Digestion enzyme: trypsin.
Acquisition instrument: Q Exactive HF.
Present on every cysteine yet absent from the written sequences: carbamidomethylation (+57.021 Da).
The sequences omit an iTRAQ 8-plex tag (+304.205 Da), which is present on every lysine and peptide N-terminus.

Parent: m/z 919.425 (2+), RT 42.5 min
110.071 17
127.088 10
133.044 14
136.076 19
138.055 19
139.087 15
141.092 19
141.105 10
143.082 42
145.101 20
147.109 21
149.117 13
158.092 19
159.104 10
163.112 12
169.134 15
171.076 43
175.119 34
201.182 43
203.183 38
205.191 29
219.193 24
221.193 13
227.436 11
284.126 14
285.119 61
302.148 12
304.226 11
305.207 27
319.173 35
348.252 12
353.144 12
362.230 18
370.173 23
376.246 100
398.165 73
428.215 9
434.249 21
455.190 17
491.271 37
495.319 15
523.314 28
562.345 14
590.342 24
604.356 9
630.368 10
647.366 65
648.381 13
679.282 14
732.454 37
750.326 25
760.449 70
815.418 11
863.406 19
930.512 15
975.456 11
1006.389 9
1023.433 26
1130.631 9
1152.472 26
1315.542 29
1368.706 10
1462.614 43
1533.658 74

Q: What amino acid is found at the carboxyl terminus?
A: The residue is arginine (R).

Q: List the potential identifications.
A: AFYECLAACEGSR (firm)

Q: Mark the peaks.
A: immonium C(cam) 133.044, immonium Y 136.076, y1-NH3 158.092, y1 175.119, y3-NH3 302.148, y3 319.173, a1 348.252, b1 376.246, a2 495.319, b2 523.314, y6 679.282, y7 750.326, b4 815.418, y8 863.406, b5 975.456, y9 1023.433, y10 1152.472, y11 1315.542, y12 1462.614

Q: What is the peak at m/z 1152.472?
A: The peak at m/z 1152.472 belongs to y10, i.e. the last 10 residues (ECLAACEGSR), charge 1+.

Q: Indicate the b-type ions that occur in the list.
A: b1, b2, b4 and b5.

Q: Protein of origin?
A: Cartilage-associated protein (CRTAP, A0A452FE41), residues 239 to 251 (other genes whose proteins hold it: 5).

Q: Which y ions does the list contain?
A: y1, y3, y6, y7, y8, y9, y10, y11 and y12.